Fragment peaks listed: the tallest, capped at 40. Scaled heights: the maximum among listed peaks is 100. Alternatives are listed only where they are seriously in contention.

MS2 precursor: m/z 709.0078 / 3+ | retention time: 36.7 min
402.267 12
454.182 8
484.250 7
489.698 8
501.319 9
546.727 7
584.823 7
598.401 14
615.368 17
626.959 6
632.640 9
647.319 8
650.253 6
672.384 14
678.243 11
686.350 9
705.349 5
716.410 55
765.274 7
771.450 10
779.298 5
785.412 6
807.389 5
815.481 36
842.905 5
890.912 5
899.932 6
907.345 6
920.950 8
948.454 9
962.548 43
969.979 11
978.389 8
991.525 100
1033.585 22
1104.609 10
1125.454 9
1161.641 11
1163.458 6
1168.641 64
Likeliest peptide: ANPNADASAQQAFVTNVINR and an aluminium ion in place of three protons (+23.958 Da), position not fixed by the fragments
Est. probability: 40%
Alternative assignments: another sequence or form [60%]
Measured neutral mass: 2124.002 Da
Peak annotations:
| m/z | ion |
|---|---|
| 501.319 | y4 |
| 615.368 | y5 |
| 647.319 | y18+++ |
| 650.253 | a7 |
| 678.243 | b7 |
| 716.410 | y6 |
| 765.274 | b8 |
| 815.481 | y7 |
| 962.548 | y8 |
| 1033.585 | y9 |
| 1161.641 | y10 |
| 1163.458 | b12 |

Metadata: Derived from Arabidopsis thaliana. Digestion was done with trypsin. Analysis was carried out on Q Exactive.